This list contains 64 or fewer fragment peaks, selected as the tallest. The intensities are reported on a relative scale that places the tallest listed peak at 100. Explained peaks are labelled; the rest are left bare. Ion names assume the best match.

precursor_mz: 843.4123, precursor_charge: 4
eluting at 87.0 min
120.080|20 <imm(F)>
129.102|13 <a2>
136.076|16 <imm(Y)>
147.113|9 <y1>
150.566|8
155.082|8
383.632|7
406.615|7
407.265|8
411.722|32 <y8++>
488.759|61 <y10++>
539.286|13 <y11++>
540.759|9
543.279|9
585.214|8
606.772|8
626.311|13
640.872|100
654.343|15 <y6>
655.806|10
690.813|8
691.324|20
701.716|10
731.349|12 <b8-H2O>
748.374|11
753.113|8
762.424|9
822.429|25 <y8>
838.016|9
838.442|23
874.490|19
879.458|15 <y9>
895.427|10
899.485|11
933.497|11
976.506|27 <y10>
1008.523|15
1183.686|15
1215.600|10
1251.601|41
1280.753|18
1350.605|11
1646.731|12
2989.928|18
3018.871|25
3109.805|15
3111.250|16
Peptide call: GVGSFIGMPESLFYC[Carbamidomethyl]SLHDPVTPGPAGYVTSK, probability 60%

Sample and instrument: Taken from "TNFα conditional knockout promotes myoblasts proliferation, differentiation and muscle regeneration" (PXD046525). The sample was obtained from Mus musculus. Cleaved with trypsin. Fragmentation by HCD; spectra measured on Orbitrap Exploris 480.